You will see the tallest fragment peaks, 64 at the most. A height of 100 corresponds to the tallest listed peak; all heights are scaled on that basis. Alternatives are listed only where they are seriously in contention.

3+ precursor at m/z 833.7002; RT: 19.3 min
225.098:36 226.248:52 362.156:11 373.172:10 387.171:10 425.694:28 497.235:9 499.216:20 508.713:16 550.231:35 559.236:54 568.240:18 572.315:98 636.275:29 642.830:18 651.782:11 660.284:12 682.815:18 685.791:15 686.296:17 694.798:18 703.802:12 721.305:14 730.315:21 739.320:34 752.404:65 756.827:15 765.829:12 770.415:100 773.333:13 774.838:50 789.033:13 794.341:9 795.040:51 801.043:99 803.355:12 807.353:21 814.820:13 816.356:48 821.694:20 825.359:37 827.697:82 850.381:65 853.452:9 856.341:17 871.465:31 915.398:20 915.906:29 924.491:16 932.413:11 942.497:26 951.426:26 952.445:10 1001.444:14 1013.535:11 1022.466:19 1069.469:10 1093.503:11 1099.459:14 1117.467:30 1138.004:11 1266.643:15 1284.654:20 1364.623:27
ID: HSHHHHSSSTPSSAATPT(ph)PTAGAR
Estimated probability: 0.80
Observed mass: 2498.079 Da
Peak annotations:
b(2) 225.10
b(3) 362.16
internal SSTP 373.17
b(6)++ 387.17
y(8)++ 425.69
b(4) 499.22
b(9)-H2O++ 508.71
b(10)-H2O++ 559.24
b(10)++ 568.24
y(6) 572.32
b(5) 636.28
b(12)++ 660.28
y(14)++ 682.82
b(13)-H2O++ 694.80
b(13)++ 703.80
b(14)-H2O++ 730.32
b(14)++ 739.32
y(8)-H3PO4 752.40
b(15)-H2O++ 765.83
b(6) 773.33
b(15)++ 774.84
precursor-H3PO4+++ 801.04
b(16)-H2O++ 816.36
b(16)++ 825.36
precursor-H2O+++ 827.70
y(8) 850.38
y(9)-H3PO4 853.45
b(18)-H3PO4++ 915.40
b(18)-H3PO4++ iso1 915.91
y(10)-H3PO4 924.49
y(19)++ 932.41
y(9) 951.43
y(10) 1022.47
y(21)++ 1069.47
y(11) 1093.50
b(10)-H2O 1117.47
y(22)++ 1138.00
y(14)-H3PO4 1266.64
y(14) 1364.62

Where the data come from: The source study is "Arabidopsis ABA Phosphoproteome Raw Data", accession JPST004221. Derived from Arabidopsis thaliana. Phosphopeptides enriched by HAMMOC (hydroxy acid-modified metal oxide chromatography); label-free quantification by data-dependent acquisition on a Q Exactive. Experimental condition: strain: Col-0; genotype: wild type; material: shoot; treatment: abscisic acid (ABA); dose: 50 µM; time: 90 min; extract: phosphopeptide enrichment (HAMMOC). Proteins were subjected to digestion with trypsin. Acquired on Q Exactive with HCD.